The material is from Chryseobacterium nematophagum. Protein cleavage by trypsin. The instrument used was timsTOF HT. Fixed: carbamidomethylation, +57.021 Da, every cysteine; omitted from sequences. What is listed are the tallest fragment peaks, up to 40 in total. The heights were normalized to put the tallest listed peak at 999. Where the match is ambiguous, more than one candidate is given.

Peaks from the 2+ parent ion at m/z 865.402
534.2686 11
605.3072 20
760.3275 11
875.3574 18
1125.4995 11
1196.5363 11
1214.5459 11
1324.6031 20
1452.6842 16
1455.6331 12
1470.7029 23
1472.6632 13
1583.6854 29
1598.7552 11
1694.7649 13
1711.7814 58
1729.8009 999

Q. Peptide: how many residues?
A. The peptide is 14 residues long.

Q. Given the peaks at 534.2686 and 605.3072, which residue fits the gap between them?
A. The gap amounts to 71.0386; the matching residue is alanine (A) at residue mass 71.0371.

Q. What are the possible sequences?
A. MQQKEDDHLAQMQK (confident, 99%)

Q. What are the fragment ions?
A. 1729.8009 (precursor), 1583.6854 (b13), 1470.7029 (y12), 1324.6031 (b11), 605.3072 (y5), 875.3574 (b7), 1452.6842 (y12-H2O), 1455.6331 (b12), 1125.4995 (b9), 760.3275 (b6), 1196.5363 (b10), 534.2686 (y4), 1214.5459 (y10), 1598.7552 (y13)

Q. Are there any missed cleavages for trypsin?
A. Yes, 1; the enzyme did not cut after K4.

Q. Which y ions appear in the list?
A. y4, y5, y10, y12 and y13.